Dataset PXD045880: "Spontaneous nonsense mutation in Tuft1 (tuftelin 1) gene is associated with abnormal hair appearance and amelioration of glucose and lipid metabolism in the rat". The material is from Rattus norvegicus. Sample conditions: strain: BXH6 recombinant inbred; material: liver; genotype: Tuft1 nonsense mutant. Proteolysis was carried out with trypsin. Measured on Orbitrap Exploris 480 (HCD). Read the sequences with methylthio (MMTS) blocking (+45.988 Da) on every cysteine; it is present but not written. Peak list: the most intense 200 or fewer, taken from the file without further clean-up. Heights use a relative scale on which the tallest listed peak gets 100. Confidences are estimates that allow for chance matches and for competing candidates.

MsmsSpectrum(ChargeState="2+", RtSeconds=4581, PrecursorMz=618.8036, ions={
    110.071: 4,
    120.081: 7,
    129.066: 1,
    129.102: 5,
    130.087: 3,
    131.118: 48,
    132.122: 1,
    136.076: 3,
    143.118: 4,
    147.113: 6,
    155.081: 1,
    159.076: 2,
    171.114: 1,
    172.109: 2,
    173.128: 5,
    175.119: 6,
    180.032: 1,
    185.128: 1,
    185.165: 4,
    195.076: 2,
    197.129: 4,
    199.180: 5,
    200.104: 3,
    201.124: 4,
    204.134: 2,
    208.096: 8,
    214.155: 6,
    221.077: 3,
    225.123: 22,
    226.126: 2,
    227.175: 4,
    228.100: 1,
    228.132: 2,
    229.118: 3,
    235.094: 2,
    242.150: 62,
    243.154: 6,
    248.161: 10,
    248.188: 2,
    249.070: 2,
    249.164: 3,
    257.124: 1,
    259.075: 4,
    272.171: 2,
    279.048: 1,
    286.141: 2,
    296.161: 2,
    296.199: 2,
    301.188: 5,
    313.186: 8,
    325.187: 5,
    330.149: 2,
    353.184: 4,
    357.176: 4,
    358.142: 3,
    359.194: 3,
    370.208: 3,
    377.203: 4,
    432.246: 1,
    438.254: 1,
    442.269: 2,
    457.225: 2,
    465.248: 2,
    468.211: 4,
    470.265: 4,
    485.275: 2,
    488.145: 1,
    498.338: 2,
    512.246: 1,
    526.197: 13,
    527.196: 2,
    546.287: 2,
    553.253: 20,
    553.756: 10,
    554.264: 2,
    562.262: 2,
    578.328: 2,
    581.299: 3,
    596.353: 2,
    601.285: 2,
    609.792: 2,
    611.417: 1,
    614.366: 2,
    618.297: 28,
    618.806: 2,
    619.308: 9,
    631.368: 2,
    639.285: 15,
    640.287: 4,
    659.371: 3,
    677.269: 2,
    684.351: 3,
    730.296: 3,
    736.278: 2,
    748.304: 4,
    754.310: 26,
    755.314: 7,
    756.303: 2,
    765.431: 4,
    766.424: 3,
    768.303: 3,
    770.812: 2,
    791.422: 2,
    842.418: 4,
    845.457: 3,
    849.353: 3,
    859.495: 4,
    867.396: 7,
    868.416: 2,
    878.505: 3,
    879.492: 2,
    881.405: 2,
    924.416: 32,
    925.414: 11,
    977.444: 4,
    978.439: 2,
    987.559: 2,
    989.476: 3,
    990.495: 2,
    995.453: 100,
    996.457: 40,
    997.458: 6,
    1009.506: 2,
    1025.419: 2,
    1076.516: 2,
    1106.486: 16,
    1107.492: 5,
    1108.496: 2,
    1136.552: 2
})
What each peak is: y1 at 147.113, y2 at 248.161, y3 at 377.203, y4 at 526.197, y5 at 639.285, y6 at 754.310, y7 at 867.396, y8 at 924.416, y9 at 995.453, y10^2 at 562.262, b2 at 242.150, b3 at 313.186, b4 at 370.208, y1-H2O at 129.102, y1-NH3 at 130.087, y3-H2O at 359.194, y9-H2O at 977.444, y10-NH3 at 1106.486, y10-H2O^2 at 553.253, b2-NH3 at 225.123, b3-NH3 at 296.161, b4-NH3 at 353.184, a2 at 214.155, precursor-H2O^2 at 609.792, precursor^2 at 618.806, int. AG at 129.066, int. GI-CO at 143.118, int. GI at 171.114, int. QA-CO at 172.109, int. QA at 200.104, int. ID-CO at 201.124, int. ID at 229.118, int. QAG at 257.124, int. CE at 279.048, int. GID at 286.141, int. AGID at 357.176, b2-NH3+i at 226.126, b2+i at 243.154, y2+i at 249.164, y4+i at 527.196, y10-H2O^2+i at 553.756, y5+i at 640.287, y6+i at 755.314, y8+i at 925.414, y9-H2O+i at 978.439, y9+i at 996.457, y9+2i at 997.458, y10-NH3+i at 1107.492, y10-NH3+2i at 1108.496
First choice: LQAGIDLCETK - 99%
Formula: C51H89N13O18S2
Calculated monoisotopic mass: 1235.5890 Da
Intensity explained: 63%
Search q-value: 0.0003
Order not shown by the fragments: none